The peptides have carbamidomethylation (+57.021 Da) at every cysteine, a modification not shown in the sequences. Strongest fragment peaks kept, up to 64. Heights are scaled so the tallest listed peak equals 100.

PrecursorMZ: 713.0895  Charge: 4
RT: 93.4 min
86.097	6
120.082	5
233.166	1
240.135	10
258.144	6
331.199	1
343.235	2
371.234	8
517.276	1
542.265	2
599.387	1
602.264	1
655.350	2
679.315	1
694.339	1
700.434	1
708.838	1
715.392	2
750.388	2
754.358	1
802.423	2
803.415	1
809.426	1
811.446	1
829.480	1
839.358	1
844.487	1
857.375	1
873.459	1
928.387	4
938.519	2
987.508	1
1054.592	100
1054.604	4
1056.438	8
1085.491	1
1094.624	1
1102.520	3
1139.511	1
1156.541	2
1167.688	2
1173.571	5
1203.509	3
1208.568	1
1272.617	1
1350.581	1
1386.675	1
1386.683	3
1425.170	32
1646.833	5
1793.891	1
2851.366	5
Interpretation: TM(+15.99)EPHSASAQFFINVADNAFLNHSGK
Estimated probability: 98%
Other possibilities: none
PTMs: oxidation on M2
Elemental formula: C125H185N35O40S
Calculated monoisotopic mass: 2848.3239 Da
Share of listed intensity explained: 37%
Bonds covered: 13 of 25
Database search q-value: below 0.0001
Order not shown by the fragments: T1-A9, N22-K26
Assignments: y5 542.265, y6 +L 655.350, y7 +F 802.423, y8 +A 873.459, y9 +N 987.508, y10 +D 1102.520, y11 +A 1173.571, y12 +V 1272.617, y13 +N 1386.675, y14(2+) +I 750.388, y15 +F 1646.833, y16 +F 1793.891, b9 928.387, b10 +Q 1056.438, b11 +F 1203.509, b11(2+) 602.264, b12 +F 1350.581, y10-17 1085.491, y11-17 1156.541, b11-64 1139.511, precursor-17(4+) 708.838, precursor(2+) 1425.170, imm L/I 86.097, imm F 120.082

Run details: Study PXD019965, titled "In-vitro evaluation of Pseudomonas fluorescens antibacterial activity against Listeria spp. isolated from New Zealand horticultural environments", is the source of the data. Organism(s): Pseudomonas fluorescens. Sample details: material: cells; medium: BHI broth; time: 24 h growth; extract: whole-cell lysate, tryptic digest. Digest: trypsin. Run on TripleTOF 6600.